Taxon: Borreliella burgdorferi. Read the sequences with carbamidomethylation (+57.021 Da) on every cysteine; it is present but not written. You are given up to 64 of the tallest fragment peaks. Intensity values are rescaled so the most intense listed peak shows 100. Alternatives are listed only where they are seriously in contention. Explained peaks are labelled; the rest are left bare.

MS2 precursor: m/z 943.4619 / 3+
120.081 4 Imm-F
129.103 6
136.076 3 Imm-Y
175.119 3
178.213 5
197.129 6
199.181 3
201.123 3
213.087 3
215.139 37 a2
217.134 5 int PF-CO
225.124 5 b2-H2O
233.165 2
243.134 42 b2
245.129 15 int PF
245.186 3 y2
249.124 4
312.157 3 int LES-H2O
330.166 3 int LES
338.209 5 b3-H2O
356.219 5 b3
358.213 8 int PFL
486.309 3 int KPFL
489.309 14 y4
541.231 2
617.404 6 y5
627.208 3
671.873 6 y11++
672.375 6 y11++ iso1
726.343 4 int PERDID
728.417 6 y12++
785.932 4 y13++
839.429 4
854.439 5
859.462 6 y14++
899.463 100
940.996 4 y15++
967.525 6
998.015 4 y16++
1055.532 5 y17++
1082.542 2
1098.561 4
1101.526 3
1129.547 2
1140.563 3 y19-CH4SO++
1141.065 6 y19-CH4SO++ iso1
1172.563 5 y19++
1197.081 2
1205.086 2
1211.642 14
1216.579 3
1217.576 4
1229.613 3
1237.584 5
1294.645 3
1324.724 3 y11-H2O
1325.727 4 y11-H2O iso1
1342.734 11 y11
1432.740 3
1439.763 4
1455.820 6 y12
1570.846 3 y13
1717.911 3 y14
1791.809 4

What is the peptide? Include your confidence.
ELLESM(ox)DNYFDLPERDIDKPFLL
Conf.: secure

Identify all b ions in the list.
b2 and b3.

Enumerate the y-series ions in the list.
y2, y4, y5, y11, y12, y13, y14, y15, y16, y17 and y19.

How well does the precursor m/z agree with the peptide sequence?
The m/z should be 943.4615 in theory, so the error is +0.4 ppm.

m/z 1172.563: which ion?
m/z 1172.563 is identified as y19++, representing the last 19 residues (SMDNYFDLPERDIDKPFLL), charge 2+.